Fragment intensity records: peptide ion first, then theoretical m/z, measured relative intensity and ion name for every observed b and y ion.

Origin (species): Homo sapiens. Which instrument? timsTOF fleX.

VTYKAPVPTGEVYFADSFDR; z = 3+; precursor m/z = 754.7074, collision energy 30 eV
1020.442 <100> <y8>;
710.310 <74> <y6>;
857.379 <74> <y7>;
639.273 <68> <y5>;
752.341 <58> <y13^2>;
759.440 <57> <b7>;
621.840 <44> <b12^2>;
572.306 <43> <b11^2>;
624.780 <42> <y10^2>;
653.291 <41> <y11^2>;
560.259 <40> <y9^2>;
703.372 <40> <b13^2>;
776.906 <38> <b14^2>;
507.785 <37> <b10^2>;
1242.673 <35> <b12>;
913.454 <35> <b17^2>;
510.725 <32> <y8^2>;
1031.500 <29> <y18^2>;
1119.510 <28> <y9>;
437.214 <25> <y3>;
1082.023 <25> <y19^2>;
660.372 <24> <b6>;
812.424 <24> <b15^2>;
563.319 <24> <b5>;
957.540 <23> <b9>;
1143.604 <19> <b11>;
703.815 <17> <y12^2>;
1248.553 <16> <y10>;
524.246 <15> <y4>;
856.493 <10> <b8>

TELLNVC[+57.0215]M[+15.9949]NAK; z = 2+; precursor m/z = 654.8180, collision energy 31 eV
852.370 <100> <y7>;
231.098 <70> <b2>;
639.259 <61> <y5>;
571.309 <58> <b5>;
1078.538 <57> <y9>;
965.454 <52> <y8>;
344.182 <48> <b3>;
479.228 <47> <y4>;
457.266 <46> <b4>;
1091.486 <32> <b9>;
738.327 <29> <y6>;
670.377 <20> <b6>

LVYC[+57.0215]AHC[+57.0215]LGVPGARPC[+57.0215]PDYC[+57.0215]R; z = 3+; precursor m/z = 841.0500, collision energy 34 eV
674.798 <100> <y11^2>;
809.385 <97> <y14^2>;
1073.464 <93> <y18^2>;
967.376 <67> <y7>;
993.448 <57> <y17^2>;
889.400 <55> <y15^2>;
744.350 <51> <b6>

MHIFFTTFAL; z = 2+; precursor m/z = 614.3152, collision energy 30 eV
878.423 <100> <b7>;
777.375 <54> <b6>;
529.259 <52> <b4>;
382.191 <40> <b3>;
451.255 <39> <y4>;
676.328 <36> <b5>;
269.107 <34> <b2>;
1025.491 <32> <b8>;
1096.528 <15> <b9>

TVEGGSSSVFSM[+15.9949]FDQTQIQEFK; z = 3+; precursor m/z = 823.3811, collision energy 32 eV
705.305 <100> <b8>;
759.351 <96> <y12^2>;
893.473 <92> <y7>;
1012.967 <91> <y17^2>;
642.317 <90> <y10^2>;
387.187 <89> <b4>;
294.181 <87> <y2>;
664.366 <81> <y5>;
1134.510 <78> <y20^2>;
396.716 <77> <y6^2>;
925.935 <71> <y15^2>;
1283.627 <71> <y10>;
804.373 <70> <b9>;
618.273 <69> <b7>;
969.451 <68> <y16^2>;
792.425 <60> <y6>;
715.835 <57> <y11^2>;
330.166 <54> <b3>;
551.282 <54> <y4>;
531.241 <53> <b6>;
951.442 <52> <b10>;
832.885 <50> <y13^2>;
1136.558 <49> <y9>;
882.419 <43> <y14^2>;
423.224 <39> <y3>;
568.783 <11> <y9^2>;
1021.531 <10> <y8>

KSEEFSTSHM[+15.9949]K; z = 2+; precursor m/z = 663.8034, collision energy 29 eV
982.430 <100> <y8>;
345.177 <75> <b3>;
853.387 <67> <y7>;
1180.494 <57> <b10>;
474.219 <54> <b4>

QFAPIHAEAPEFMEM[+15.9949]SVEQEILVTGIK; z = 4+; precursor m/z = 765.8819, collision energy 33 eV
500.806 <100> <y9^2>;
669.828 <84> <b12^2>;
317.218 <68> <y3>;
614.861 <68> <y11^2>;
799.869 <63> <b14^2>;
731.895 <58> <y13^2>;
596.293 <56> <b11^2>;
418.266 <47> <y4>;
630.419 <46> <y6>;
276.134 <45> <b2>;
1216.051 <43> <b21^2>;
483.246 <42> <b9^2>;
735.348 <42> <b13^2>;
1000.604 <39> <y9>;
743.503 <37> <y7>;
517.334 <35> <y5>;
1129.646 <26> <y10>;
894.447 <22> <b8>;
916.903 <21> <b16^2>;
872.545 <17> <y8>;
1272.593 <17> <b22^2>;
383.206 <16> <b7^2>;
1191.579 <9> <b11>;
1315.747 <8> <y12>

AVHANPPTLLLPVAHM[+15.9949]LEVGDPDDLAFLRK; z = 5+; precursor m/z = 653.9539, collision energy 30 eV
662.393 <100> <b13^2>;
493.252 <80> <b5>;
537.801 <68> <y9^2>;
590.305 <65> <b6>;
788.405 <63> <b8>;
563.366 <62> <y4>;
747.488 <59> <y6>;
901.489 <43> <b9>;
623.825 <23> <y11^2>